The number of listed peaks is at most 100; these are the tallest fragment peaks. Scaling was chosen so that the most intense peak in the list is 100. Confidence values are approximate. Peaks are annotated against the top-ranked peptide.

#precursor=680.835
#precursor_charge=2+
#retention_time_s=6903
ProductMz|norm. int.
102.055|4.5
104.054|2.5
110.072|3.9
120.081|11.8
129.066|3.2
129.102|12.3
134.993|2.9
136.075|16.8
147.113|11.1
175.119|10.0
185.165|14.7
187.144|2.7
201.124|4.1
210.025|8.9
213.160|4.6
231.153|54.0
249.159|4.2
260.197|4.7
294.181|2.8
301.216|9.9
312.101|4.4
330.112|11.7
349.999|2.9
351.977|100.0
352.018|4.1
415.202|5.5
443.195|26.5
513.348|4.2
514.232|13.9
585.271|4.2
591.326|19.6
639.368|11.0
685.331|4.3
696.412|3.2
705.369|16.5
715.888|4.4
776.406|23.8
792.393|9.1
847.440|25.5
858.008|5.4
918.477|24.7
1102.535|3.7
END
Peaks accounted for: 175.119 (y1+); 591.326 (y5+); 705.369 (y6+); 776.406 (y7+); 847.440 (y8+); 918.477 (y9+); 330.112 (b3+); 443.195 (b4+); 514.232 (b5+); 585.271 (b6+); 312.101 (b3-H2O+); 415.202 (a4+); 136.075 (Y immonium)
Top hit: C[+39.9949]SVLAAANPVYGR 70%
Measured neutral mass: 1359.655 Da

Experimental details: This sample is of Homo sapiens origin. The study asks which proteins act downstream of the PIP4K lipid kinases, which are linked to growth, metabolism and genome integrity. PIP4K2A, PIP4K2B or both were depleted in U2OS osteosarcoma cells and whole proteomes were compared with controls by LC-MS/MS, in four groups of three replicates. Sample conditions: strain: U2OS; material: cells. Cleavage enzyme: trypsin. The experiment used Q Exactive as its mass spectrometer.